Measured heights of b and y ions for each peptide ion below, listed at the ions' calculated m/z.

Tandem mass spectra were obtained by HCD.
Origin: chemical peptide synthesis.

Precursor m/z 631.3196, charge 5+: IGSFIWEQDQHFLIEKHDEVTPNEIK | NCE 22
m/z 916.792 (I=1159) y22+++
m/z 879.098 (I=7226) y21+++
m/z 833.419 (I=702) b7
m/z 832.946 (I=430) y14++
m/z 818.069 (I=4602) b20+++
m/z 817.071 (I=9999) y20+++
m/z 800.451 (I=600) y7
m/z 785.046 (I=713) b19+++
m/z 776.404 (I=1006) y13++
m/z 774.057 (I=7939) y19+++
m/z 731.371 (I=3144) y18+++
m/z 719.862 (I=585) y12++
m/z 704.377 (I=2274) b6
m/z 701.383 (I=1449) y6
m/z 693.029 (I=937) y17+++
m/z 650.342 (I=383) y16+++
m/z 604.656 (I=201) y15+++
m/z 600.335 (I=6396) y5
m/z 591.293 (I=1866) y10++
m/z 518.297 (I=5000) b5
m/z 503.282 (I=264) y4
m/z 405.213 (I=6235) b4
m/z 389.239 (I=148) y3
m/z 351.195 (I=1028) y6++
m/z 300.671 (I=2573) y5++
m/z 260.197 (I=1335) y2
m/z 258.145 (I=967) b3
m/z 171.113 (I=2125) b2
m/z 147.113 (I=426) y1

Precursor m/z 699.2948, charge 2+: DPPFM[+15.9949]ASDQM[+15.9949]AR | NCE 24
m/z 1223.471 (I=229) b11
m/z 1185.503 (I=4294) y10
m/z 1088.450 (I=1122) y9
m/z 1005.398 (I=89) b9
m/z 941.382 (I=1860) y8
m/z 794.346 (I=2481) y7
m/z 762.313 (I=283) b7
m/z 723.309 (I=1842) y6
m/z 675.281 (I=1116) b6
m/z 641.781 (I=7597) y11++
m/z 636.277 (I=798) y5
m/z 604.244 (I=1307) b5
m/z 593.255 (I=9999) y10++
m/z 544.729 (I=236) y9++
m/z 521.250 (I=837) y4
m/z 471.194 (I=89) y8++
m/z 457.208 (I=902) b4
m/z 393.191 (I=228) y3
m/z 310.140 (I=967) b3
m/z 246.156 (I=207) y2
m/z 213.087 (I=2077) b2
m/z 175.119 (I=267) y1

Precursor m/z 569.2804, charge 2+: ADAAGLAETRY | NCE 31
m/z 1066.516 (I=172) y10
m/z 956.480 (I=90) b10
m/z 951.489 (I=971) y9
m/z 880.452 (I=2439) y8
m/z 809.415 (I=7309) y7
m/z 752.394 (I=1669) y6
m/z 639.310 (I=6825) y5
m/z 570.288 (I=117) b7
m/z 568.273 (I=2262) y4
m/z 533.762 (I=10) y10++
m/z 499.251 (I=535) b6
m/z 476.248 (I=411) y9++
m/z 440.730 (I=105) y8++
m/z 439.230 (I=2917) y3
m/z 405.211 (I=229) y7++
m/z 386.167 (I=1215) b5
m/z 376.701 (I=214) y6++
m/z 338.182 (I=495) y2
m/z 329.146 (I=1120) b4
m/z 320.158 (I=77) y5++
m/z 258.108 (I=9999) b3
m/z 187.071 (I=4812) b2
m/z 182.081 (I=481) y1

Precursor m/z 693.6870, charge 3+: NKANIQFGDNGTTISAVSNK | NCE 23
m/z 1410.686 (I=364) y14
m/z 1361.644 (I=179) b13
m/z 1263.618 (I=876) y13
m/z 1260.597 (I=458) b12
m/z 1206.596 (I=171) y12
m/z 1159.549 (I=465) b11
m/z 1102.528 (I=449) b10
m/z 1091.569 (I=784) y11
m/z 988.485 (I=1006) b9
m/z 977.526 (I=2179) y10
m/z 920.505 (I=1597) y9
m/z 918.958 (I=793) y18++
m/z 909.953 (I=232) b18++
m/z 873.458 (I=495) b8
m/z 866.437 (I=865) b17++
m/z 826.418 (I=534) y16++
m/z 819.457 (I=7377) y8
m/z 816.902 (I=499) b16++
m/z 816.436 (I=1544) b7
m/z 781.384 (I=397) b15++
m/z 769.876 (I=1332) y15++
m/z 737.868 (I=1588) b14++
m/z 718.409 (I=5014) y7
m/z 705.847 (I=2602) y14++
m/z 681.326 (I=1667) b13++
m/z 669.368 (I=3784) b6
m/z 632.312 (I=473) y13++
m/z 630.802 (I=1926) b12++
m/z 605.325 (I=9999) y6
m/z 580.278 (I=1983) b11++
m/z 551.767 (I=1059) b10++
m/z 546.288 (I=452) y11++
m/z 541.309 (I=2761) b5
m/z 518.293 (I=2451) y5
m/z 494.746 (I=155) b9++
m/z 460.756 (I=522) y9++
m/z 447.256 (I=1852) y4
m/z 437.233 (I=201) b8++
m/z 428.225 (I=1203) b4
m/z 410.232 (I=734) y8++
m/z 408.722 (I=634) b7++
m/z 359.708 (I=771) y7++
m/z 348.188 (I=3667) y3
m/z 335.188 (I=1231) b6++
m/z 314.182 (I=417) b3
m/z 261.156 (I=792) y2
m/z 243.145 (I=1005) b2
m/z 147.113 (I=158) y1

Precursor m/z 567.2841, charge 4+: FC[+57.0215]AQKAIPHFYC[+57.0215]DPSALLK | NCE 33
m/z 1213.592 (I=569) y10
m/z 1066.524 (I=652) y9
m/z 1053.530 (I=305) b9
m/z 916.471 (I=348) b8
m/z 880.464 (I=512) y15++
m/z 819.863 (I=4306) b13++
m/z 819.418 (I=2883) b7
m/z 816.416 (I=386) y14++
m/z 780.898 (I=361) y13++
m/z 762.350 (I=872) b12++
m/z 743.430 (I=1286) y7
m/z 724.356 (I=2033) y12++
m/z 707.341 (I=2350) b18+++
m/z 707.020 (I=1346) y18+++
m/z 706.334 (I=3266) b6
m/z 682.334 (I=2115) b11++
m/z 675.829 (I=613) y11++
m/z 653.677 (I=639) y17+++
m/z 635.297 (I=531) b5
m/z 628.403 (I=9999) y6
m/z 600.803 (I=1969) b10++
m/z 587.312 (I=986) y15+++
m/z 546.911 (I=677) b13+++
m/z 531.350 (I=5620) y5
m/z 527.269 (I=3723) b9++
m/z 507.202 (I=998) b4
m/z 455.225 (I=295) b11+++
m/z 444.318 (I=3554) y4
m/z 410.213 (I=250) b7++
m/z 400.871 (I=592) b10+++
m/z 379.143 (I=1179) b3
m/z 373.281 (I=1881) y3
m/z 353.671 (I=956) b6++
m/z 351.848 (I=254) b9+++
m/z 318.152 (I=204) b5++
m/z 314.705 (I=5512) y6++
m/z 308.106 (I=3493) b2
m/z 260.197 (I=3520) y2
m/z 187.144 (I=237) y3++
m/z 147.113 (I=4089) y1

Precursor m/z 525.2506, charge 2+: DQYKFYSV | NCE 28
m/z 932.415 (I=1687) b7
m/z 845.383 (I=4306) b6
m/z 806.408 (I=9291) y6
m/z 682.320 (I=1826) b5
m/z 643.345 (I=3547) y5
m/z 244.093 (I=9760) b2
m/z 205.118 (I=9999) y2
m/z 118.086 (I=8544) y1

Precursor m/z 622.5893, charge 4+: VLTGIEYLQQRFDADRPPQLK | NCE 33
m/z 1138.095 (I=653) y19++
m/z 1087.571 (I=1843) y18++
m/z 1059.061 (I=785) y17++
m/z 1002.518 (I=9999) y16++
m/z 937.997 (I=8110) y15++
m/z 924.526 (I=921) y8
m/z 856.466 (I=5004) y14++
m/z 799.924 (I=3750) y13++
m/z 759.066 (I=6005) y19+++
m/z 738.462 (I=1332) y6
m/z 735.894 (I=1715) y12++
m/z 725.383 (I=4499) y18+++
m/z 706.376 (I=3598) y17+++
m/z 668.681 (I=5082) y16+++
m/z 625.667 (I=2457) y15+++
m/z 593.814 (I=928) y10++
m/z 582.361 (I=1200) y5
m/z 571.313 (I=897) y14+++
m/z 462.767 (I=2429) y8++
m/z 371.229 (I=335) b4
m/z 369.735 (I=1478) y6++
m/z 314.207 (I=774) b3
m/z 260.197 (I=928) y2
m/z 213.160 (I=6264) b2
m/z 147.113 (I=2593) y1

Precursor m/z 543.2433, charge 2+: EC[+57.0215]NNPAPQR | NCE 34
m/z 796.406 (I=2206) y7
m/z 682.363 (I=1526) y6
m/z 568.320 (I=9999) y5
m/z 471.267 (I=1463) y4
m/z 400.230 (I=5917) y3
m/z 290.081 (I=682) b2
m/z 175.119 (I=726) y1

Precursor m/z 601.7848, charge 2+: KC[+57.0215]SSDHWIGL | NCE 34
m/z 1074.467 (I=440) y9
m/z 1071.468 (I=83) b9
m/z 1014.446 (I=214) b8
m/z 914.437 (I=316) y8
m/z 901.362 (I=1365) b7
m/z 827.405 (I=94) y7
m/z 740.373 (I=65) y6
m/z 715.283 (I=9999) b6
m/z 625.346 (I=198) y5
m/z 578.224 (I=1330) b5
m/z 536.237 (I=1023) b9++
m/z 507.727 (I=1284) b8++
m/z 488.287 (I=150) y4
m/z 463.197 (I=91) b4
m/z 451.185 (I=7001) b7++
m/z 376.165 (I=64) b3
m/z 358.145 (I=4145) b6++
m/z 302.207 (I=682) y3
m/z 289.133 (I=638) b2
m/z 189.123 (I=1147) y2
m/z 132.102 (I=674) y1

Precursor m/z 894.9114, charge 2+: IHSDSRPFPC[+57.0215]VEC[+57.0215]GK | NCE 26
m/z 1538.673 (I=4555) y13
m/z 1451.641 (I=1380) y12
m/z 1425.658 (I=1926) b12
m/z 1336.614 (I=3188) y11
m/z 1296.615 (I=1346) b11
m/z 1093.480 (I=1401) y9
m/z 940.464 (I=2812) b8
m/z 849.359 (I=2605) y7
m/z 838.369 (I=5478) y14++
m/z 821.859 (I=1869) b14++
m/z 769.840 (I=1562) y13++
m/z 493.208 (I=2208) y4
m/z 453.209 (I=4917) b4
m/z 364.165 (I=3530) y3
m/z 338.182 (I=3054) b3
m/z 251.150 (I=9999) b2
m/z 204.134 (I=1577) y2

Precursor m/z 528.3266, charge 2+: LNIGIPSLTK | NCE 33
m/z 942.562 (I=1008) y9
m/z 828.519 (I=4306) y8
m/z 715.435 (I=7197) y7
m/z 658.413 (I=1083) y6
m/z 545.329 (I=9999) y5
m/z 511.324 (I=180) b5
m/z 448.277 (I=328) y4
m/z 414.763 (I=97) y8++
m/z 398.240 (I=763) b4
m/z 361.245 (I=410) y3
m/z 341.218 (I=429) b3
m/z 273.168 (I=71) y5++
m/z 248.160 (I=709) y2
m/z 228.134 (I=9521) b2
m/z 147.113 (I=493) y1